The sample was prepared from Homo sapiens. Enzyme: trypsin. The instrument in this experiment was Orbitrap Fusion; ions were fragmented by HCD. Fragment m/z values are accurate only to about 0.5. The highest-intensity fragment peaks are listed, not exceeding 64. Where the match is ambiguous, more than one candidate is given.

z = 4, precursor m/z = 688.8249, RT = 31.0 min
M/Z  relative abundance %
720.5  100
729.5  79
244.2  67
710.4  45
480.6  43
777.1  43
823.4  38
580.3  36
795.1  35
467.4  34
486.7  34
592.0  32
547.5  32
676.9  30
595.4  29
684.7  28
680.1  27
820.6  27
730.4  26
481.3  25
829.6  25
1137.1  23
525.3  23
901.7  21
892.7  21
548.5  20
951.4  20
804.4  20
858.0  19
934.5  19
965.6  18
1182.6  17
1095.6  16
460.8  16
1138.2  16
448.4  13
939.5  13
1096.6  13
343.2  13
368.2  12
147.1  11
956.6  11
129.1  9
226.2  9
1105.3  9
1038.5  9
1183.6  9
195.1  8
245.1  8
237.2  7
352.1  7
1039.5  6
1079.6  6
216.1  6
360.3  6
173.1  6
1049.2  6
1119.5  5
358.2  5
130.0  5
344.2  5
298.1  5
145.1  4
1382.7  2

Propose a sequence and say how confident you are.
HGGM[+15.9949]RDLHESSFSLSGSQIDDHVPK (0.99)

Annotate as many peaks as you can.
y1	147.1
y2	244.2
y3	343.2
y5	595.4
y5^2+	298.1
y6	710.4
y7	823.4
y8	951.4
y9	1038.5
y10	1095.6
y11	1182.6
y11^2+	592.0
y13	1382.7
b2	195.1
b8^2+	460.8
b9^2+	525.3
b13^2+	729.5
b13^3+	486.7
b15^2+	829.6
b16^2+	858.0
b17^2+	901.7
b18^2+	965.6
b20^2+	1079.6
b21^2+	1137.1
b22^3+	804.4
y1-H2O	129.1
y2-H2O	226.2
y8-NH3	934.5
b10-NH3	1119.5
b12-H2O^2+	676.9
b14-H2O^2+	777.1
b15-H2O^2+	820.6
b17-H2O^2+	892.7
b18-H2O^2+	956.6
precursor-H2O^4+	684.7
y9 isotope	1039.5
y10 isotope	1096.6
y11 isotope	1183.6

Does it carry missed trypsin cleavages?
1; cleavage was missed after R5.

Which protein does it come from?
Dihydropyrimidinase-related protein 5 (DPYSL5, Q9BPU6), residues 522 to 546.

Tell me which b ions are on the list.
b2, b8, b9, b13, b15, b16, b17, b18, b20, b21 and b22.

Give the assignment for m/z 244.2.
That's y2 at m/z 244.2, in other words the last 2 residues (PK), charge 1+.